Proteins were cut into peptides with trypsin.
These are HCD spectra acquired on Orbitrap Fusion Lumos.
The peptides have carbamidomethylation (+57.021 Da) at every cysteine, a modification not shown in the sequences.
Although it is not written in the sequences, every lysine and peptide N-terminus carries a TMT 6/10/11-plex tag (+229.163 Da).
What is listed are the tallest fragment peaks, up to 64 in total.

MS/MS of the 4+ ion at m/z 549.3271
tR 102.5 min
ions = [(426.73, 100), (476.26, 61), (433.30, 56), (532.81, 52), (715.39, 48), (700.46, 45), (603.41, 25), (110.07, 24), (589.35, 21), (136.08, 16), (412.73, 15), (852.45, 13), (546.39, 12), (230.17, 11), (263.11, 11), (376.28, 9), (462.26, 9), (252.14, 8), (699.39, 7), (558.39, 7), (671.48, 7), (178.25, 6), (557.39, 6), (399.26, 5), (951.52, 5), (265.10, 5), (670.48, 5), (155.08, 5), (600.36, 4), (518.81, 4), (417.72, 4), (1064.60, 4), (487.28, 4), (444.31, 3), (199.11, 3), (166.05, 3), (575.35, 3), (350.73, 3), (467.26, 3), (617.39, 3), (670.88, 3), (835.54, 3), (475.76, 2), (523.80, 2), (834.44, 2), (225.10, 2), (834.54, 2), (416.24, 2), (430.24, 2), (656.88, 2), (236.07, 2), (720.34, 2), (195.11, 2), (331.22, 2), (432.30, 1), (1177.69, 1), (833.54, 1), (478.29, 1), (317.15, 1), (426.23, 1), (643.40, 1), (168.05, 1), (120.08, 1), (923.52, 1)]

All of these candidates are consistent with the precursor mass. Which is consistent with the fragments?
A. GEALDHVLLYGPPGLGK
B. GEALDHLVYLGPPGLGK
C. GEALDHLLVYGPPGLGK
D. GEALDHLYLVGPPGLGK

A, that is, GEALDHVLLYGPPGLGK.

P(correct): 0.99
Annotated peaks:
m/z 110.07: immonium H
m/z 136.08: immonium Y
m/z 155.08: int GP
m/z 195.11: int PP
m/z 230.17: whole tag
m/z 252.14: int GPP
m/z 350.73: y5^2
m/z 376.28: y1
m/z 399.26: y6^2
m/z 416.24: b2
m/z 417.72: b6-H2O^2
m/z 426.73: b6^2
m/z 433.30: y2
m/z 467.26: b7-H2O^2
m/z 476.26: b7^2
m/z 487.28: b3
m/z 523.80: b8-H2O^2
m/z 532.81: b8^2
m/z 546.39: y3
m/z 589.35: b9^2
m/z 600.36: b4
m/z 603.41: y4
m/z 670.88: b10^2
m/z 699.39: b11^2
m/z 700.46: y5
m/z 715.39: b5
m/z 834.44: b6-H2O
m/z 852.45: b6
m/z 923.52: a7
m/z 951.52: b7
m/z 1064.60: b8
m/z 1177.69: b9